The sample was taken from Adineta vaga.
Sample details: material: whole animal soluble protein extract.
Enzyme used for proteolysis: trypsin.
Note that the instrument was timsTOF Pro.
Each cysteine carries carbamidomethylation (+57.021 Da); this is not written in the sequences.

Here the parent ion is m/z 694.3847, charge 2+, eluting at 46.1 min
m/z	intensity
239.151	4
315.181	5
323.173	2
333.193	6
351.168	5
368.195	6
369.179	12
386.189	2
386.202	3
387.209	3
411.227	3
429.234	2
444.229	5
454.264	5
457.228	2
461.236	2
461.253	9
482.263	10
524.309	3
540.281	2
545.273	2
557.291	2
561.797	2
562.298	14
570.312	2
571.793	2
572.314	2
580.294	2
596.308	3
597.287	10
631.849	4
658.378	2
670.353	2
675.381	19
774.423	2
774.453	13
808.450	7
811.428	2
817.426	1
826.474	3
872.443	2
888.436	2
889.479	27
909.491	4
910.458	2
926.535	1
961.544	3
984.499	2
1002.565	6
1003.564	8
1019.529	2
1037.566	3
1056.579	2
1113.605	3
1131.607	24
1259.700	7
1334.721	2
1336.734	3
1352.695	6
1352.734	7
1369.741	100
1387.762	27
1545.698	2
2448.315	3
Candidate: QKEIDVITQWK
How sure: toss-up
Next best: QKEIDVLTQWK [toss-up]
Observed mass: 1386.755 Da
Assignments (first sequence):
239.151	4	b2-18
315.181	5	y2-18
323.173	2	n/a
333.193	6	y2
351.168	5	n/a
368.195	6	b3-18
369.179	12	b3-17
386.189	2	n/a
386.202	3	b3
387.209	3	n/a
411.227	3	n/a
429.234	2	internal DVIT
444.229	5	y3-17
454.264	5	n/a
457.228	2	internal EIDV
461.236	2	n/a
461.253	9	y3
482.263	10	b4-17
524.309	3	n/a
540.281	2	n/a
545.273	2	y4-17
557.291	2	n/a
561.797	2	n/a
562.298	14	y4
570.312	2	n/a
571.793	2	n/a
572.314	2	n/a
580.294	2	n/a
596.308	3	b5-18
597.287	10	b5-17
631.849	4	n/a
658.378	2	n/a
670.353	2	n/a
675.381	19	y5
774.423	2	n/a
774.453	13	y6
808.450	7	b7-18
811.428	2	n/a
817.426	1	n/a
826.474	3	b7
872.443	2	y7-17
888.436	2	n/a
889.479	27	y7
909.491	4	n/a
910.458	2	n/a
926.535	1	n/a
961.544	3	n/a
984.499	2	n/a
1002.565	6	y8
1003.564	8	n/a
1019.529	2	n/a
1037.566	3	b9-18
1056.579	2	n/a
1113.605	3	y9-18
1131.607	24	y9
1259.700	7	y10
1334.721	2	n/a
1336.734	3	n/a
1352.695	6	n/a
1352.734	7	n/a
1369.741	100	n/a
1387.762	27	precursor
1545.698	2	n/a
2448.315	3	n/a